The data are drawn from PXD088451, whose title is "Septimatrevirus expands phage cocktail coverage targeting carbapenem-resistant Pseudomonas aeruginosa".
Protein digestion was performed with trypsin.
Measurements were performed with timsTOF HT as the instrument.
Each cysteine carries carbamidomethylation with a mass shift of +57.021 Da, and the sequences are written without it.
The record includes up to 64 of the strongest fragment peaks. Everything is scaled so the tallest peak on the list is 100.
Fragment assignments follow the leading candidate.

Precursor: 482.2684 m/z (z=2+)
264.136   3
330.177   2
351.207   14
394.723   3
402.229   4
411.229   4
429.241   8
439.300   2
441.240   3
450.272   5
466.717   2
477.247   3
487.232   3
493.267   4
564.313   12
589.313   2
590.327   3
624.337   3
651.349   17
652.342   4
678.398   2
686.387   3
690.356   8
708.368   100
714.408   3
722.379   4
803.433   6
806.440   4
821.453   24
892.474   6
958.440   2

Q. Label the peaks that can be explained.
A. y8 708.368, y9 821.453, y7 651.349, y3 351.207, y6 564.313, y8-H2O 690.356, y9-H2O 803.433, y10 892.474, y4 450.272, y9-H2O 2+ 402.229, y9 2+ 411.229

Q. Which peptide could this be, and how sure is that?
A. AAIGSGGVFGK
Match confidence: 99%

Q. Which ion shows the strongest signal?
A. The signal at m/z 708.368 is annotated y8: the last 8 residues (GSGGVFGK), charge 1+.

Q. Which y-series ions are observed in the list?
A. y3, y4, y6, y7, y8, y9 and y10.

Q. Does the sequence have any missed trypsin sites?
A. There are none.

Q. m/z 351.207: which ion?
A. That's y3 at m/z 351.207, in other words the last 3 residues (FGK), charge 1+.